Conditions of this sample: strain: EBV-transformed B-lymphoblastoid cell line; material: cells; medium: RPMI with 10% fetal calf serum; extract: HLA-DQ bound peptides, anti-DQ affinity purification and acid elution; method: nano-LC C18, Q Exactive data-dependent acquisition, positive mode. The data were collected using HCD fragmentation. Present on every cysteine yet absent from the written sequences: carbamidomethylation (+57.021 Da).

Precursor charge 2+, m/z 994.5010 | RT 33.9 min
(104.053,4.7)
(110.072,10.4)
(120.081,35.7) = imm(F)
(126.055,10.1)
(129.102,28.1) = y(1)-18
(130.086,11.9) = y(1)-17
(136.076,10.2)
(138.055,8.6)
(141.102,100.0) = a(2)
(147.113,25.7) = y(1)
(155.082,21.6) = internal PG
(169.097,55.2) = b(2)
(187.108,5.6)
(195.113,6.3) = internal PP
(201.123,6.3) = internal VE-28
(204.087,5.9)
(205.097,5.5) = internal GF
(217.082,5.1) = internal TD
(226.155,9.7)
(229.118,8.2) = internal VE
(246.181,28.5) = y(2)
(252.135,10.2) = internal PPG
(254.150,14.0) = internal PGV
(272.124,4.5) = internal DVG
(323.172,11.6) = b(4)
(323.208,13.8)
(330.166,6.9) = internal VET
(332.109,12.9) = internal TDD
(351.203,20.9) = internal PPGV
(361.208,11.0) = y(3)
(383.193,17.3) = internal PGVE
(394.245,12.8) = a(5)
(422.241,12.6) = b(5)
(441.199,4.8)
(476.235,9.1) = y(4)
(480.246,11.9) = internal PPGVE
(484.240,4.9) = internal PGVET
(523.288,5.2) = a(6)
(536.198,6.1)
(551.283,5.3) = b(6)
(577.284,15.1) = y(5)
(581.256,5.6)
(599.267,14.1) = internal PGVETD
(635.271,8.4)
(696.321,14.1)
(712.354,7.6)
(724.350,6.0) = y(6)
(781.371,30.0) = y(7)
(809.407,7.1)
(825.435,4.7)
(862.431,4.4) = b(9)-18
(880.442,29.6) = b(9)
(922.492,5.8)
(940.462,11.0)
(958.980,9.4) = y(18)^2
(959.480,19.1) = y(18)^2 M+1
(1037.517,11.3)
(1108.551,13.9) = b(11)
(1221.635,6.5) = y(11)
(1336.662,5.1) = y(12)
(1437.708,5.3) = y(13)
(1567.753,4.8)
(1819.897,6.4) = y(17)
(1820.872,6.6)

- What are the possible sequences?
  APPGVETDLIDVGFTDDVK, secure, 99%

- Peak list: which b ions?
  b2, b4, b5, b6, b9 and b11.

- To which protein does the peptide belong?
  IST1 homolog (IST1, P53990), residues 187 to 205.